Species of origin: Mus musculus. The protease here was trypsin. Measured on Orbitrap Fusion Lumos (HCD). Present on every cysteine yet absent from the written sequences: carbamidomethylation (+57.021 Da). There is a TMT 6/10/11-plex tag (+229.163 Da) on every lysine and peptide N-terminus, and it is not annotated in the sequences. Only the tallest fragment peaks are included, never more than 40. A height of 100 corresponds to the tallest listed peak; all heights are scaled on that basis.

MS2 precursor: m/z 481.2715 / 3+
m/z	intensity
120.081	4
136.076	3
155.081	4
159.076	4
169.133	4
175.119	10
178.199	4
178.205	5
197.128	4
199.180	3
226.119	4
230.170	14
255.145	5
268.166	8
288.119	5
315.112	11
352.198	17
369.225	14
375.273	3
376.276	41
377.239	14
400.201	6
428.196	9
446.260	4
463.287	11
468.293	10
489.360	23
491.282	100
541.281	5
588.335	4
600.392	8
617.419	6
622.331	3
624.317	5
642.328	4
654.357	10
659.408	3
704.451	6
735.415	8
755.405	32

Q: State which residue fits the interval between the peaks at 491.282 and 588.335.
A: The spacing of 97.053 matches proline (P), whose residue mass is 97.053.

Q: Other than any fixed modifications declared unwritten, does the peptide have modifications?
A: Nope.

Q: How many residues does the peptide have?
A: Residues: 11.

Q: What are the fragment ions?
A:
mz,ion
120.081,immonium F
159.076,internal-TG
169.133,internal-PV-CO
175.119,y_1+
197.128,internal-PV
230.170,whole tag
255.145,y_2-NH3+
288.119,internal-TGE
352.198,y_3-NH3+
369.225,y_3+
377.239,b_1+
463.287,a_2+
468.293,y_4+
491.282,b_2+
588.335,b_3+
654.357,y_6+
755.405,y_7+

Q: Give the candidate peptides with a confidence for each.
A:
* FNPVTGEVPPR	0.99

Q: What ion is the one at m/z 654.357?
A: m/z 654.357 is y_6+: the last 6 residues (GEVPPR), charge 1+.

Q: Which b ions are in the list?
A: b1, b2 and b3.

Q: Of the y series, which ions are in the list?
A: y1, y3, y4, y6 and y7.